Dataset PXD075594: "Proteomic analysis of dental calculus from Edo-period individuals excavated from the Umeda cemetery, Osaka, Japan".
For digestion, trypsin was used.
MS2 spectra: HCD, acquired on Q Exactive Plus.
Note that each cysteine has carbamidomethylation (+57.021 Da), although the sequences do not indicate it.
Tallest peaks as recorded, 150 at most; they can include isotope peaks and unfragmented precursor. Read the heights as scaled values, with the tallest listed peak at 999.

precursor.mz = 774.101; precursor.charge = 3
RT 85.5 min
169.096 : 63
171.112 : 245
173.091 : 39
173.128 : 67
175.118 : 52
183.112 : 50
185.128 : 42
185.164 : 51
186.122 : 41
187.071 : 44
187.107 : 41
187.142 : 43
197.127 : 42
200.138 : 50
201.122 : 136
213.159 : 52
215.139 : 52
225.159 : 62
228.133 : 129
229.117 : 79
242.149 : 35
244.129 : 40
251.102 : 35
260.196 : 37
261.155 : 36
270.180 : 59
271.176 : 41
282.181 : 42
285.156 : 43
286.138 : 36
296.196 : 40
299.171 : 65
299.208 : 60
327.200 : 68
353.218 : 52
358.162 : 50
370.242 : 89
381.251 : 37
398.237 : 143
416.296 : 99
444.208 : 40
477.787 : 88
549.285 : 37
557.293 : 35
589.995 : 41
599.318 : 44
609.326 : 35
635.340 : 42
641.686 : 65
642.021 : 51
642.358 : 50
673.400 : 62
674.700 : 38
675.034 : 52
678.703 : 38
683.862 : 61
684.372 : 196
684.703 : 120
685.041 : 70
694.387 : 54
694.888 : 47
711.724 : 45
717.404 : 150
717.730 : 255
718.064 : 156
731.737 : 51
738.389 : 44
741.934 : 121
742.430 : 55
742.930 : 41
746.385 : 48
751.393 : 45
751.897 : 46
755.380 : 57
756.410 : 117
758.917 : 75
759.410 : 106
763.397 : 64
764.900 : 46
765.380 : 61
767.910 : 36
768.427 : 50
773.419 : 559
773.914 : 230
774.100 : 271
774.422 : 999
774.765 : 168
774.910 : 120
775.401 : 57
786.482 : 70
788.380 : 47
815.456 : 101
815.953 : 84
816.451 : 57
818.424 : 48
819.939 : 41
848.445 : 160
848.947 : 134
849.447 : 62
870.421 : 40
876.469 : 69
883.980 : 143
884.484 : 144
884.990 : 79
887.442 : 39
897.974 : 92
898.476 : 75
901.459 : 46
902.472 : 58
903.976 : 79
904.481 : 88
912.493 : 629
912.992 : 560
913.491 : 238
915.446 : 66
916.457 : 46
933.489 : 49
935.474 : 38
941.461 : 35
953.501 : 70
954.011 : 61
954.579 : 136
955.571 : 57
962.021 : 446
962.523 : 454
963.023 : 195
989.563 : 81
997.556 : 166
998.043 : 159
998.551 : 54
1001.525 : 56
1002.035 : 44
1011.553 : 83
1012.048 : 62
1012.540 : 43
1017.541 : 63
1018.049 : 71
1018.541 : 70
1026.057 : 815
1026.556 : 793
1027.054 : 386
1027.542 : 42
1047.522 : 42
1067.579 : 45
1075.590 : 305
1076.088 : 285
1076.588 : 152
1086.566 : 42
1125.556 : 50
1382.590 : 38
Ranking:
1. GLVGAVGHIERYNPALQELRK	99%
Modifications: none
Molecular formula: C103H170N32O29
Calculated monoisotopic mass: 2319.2811 Da
Share of listed intensity explained: 55%
Bond coverage: 13 of 20
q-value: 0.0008
Precursor neutral mass: 2319.281 Da
Fragment ions:
169.096 → internal PA
171.112 → b2
185.128 → internal AL
185.164 → internal LV-CO
200.138 → y3-NH3++
213.159 → internal LV
228.133 → internal VGA
242.149 → internal LQ
270.180 → b3
282.181 → internal PAL
285.156 → internal GAVG
299.208 → a4
327.200 → b4
370.242 → a5
398.237 → b5
416.296 → y3
477.787 → y8++
673.400 → y5
683.862 → b13++
684.372 → y18+++
684.703 → y18+++ isotope
685.041 → y18+++ 2nd isotope
694.387 → y11++
694.888 → y11++ isotope
758.917 → y12++
767.910 → b15++
768.427 → precursor-NH3+++
774.100 → precursor+++
786.482 → y6
815.456 → y13++
815.953 → y13++ isotope
816.451 → y13++ 2nd isotope
883.980 → y14++
884.484 → y14++ isotope
884.990 → y14++ 2nd isotope
903.976 → y15-NH3++
904.481 → y15-NH3++ isotope
912.493 → y15++
912.992 → y15++ isotope
913.491 → y15++ 2nd isotope
953.501 → y16-NH3++
954.011 → y16-NH3++ isotope
954.579 → y8
962.021 → y16++
962.523 → y16++ isotope
963.023 → y16++ 2nd isotope
997.556 → y17++
1017.541 → y18-NH3++
1018.049 → y18-NH3++ isotope
1026.057 → y18++
1026.556 → y18++ isotope
1027.054 → y18++ 2nd isotope
1075.590 → y19++
1076.088 → y19++ isotope
1076.588 → y19++ 2nd isotope